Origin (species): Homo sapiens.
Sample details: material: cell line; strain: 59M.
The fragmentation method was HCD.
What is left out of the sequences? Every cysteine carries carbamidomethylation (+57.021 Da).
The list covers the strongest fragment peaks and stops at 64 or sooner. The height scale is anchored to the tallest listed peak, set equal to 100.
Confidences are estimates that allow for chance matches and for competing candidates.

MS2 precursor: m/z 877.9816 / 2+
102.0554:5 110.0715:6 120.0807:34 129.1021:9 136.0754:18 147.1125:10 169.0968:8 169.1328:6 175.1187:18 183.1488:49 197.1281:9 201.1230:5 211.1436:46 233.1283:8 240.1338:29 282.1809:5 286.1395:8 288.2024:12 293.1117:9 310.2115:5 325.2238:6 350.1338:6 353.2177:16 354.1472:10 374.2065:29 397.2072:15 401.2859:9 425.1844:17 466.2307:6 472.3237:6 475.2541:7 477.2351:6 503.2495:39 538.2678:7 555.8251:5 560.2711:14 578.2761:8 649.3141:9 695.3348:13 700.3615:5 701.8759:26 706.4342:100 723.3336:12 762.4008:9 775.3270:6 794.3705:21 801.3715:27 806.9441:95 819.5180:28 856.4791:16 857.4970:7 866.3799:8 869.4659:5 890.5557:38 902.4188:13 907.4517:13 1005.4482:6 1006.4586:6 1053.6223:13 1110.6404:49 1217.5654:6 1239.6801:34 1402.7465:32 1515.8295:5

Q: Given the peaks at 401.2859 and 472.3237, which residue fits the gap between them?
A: Delta = 71.0378; match: alanine (A) (residue mass 71.0371).

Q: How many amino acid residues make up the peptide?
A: The peptide is 15 residues long.

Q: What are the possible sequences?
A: [Carbamyl]-VPIYEGYALPHAILR
Match probability: 99%
Could also be: n/a

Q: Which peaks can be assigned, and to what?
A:
m/z 175.1187: y(1)+
m/z 288.2024: y(2)+
m/z 401.2859: y(3)+
m/z 472.3237: y(4)+
m/z 706.4342: y(6)+
m/z 819.5180: y(7)+
m/z 890.5557: y(8)+
m/z 1053.6223: y(9)+
m/z 1110.6404: y(10)+
m/z 555.8251: y(10)++
m/z 1239.6801: y(11)+
m/z 1402.7465: y(12)+
m/z 701.8759: y(12)++
m/z 1515.8295: y(13)+
m/z 806.9441: y(14)++
m/z 240.1338: b(2)+
m/z 353.2177: b(3)+
m/z 325.2238: a(3)+
m/z 869.4659: precursor-NH3++
m/z 183.1488: internal PI-CO
m/z 211.1436: internal PI
m/z 282.1809: internal ALP
m/z 293.1117: internal YE
m/z 350.1338: internal YEG
m/z 374.2065: internal PIY
m/z 503.2495: internal PIYE
m/z 560.2711: internal PIYEG
m/z 723.3336: internal PIYEGY
m/z 102.0554: imm E
m/z 110.0715: imm H
m/z 136.0754: imm Y

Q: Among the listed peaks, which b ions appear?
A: b2 and b3.

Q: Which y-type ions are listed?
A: y1, y2, y3, y4, y6, y7, y8, y9, y10, y11, y12, y13 and y14.

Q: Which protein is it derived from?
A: Actin, cytoplasmic 2 (ACTG1, P63261), residues 163 to 177 (shared; other genes: 2).

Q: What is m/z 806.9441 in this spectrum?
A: The m/z 806.9441 peak is y(14)++, meaning the last 14 residues (PIYEGYALPHAILR), charge 2+.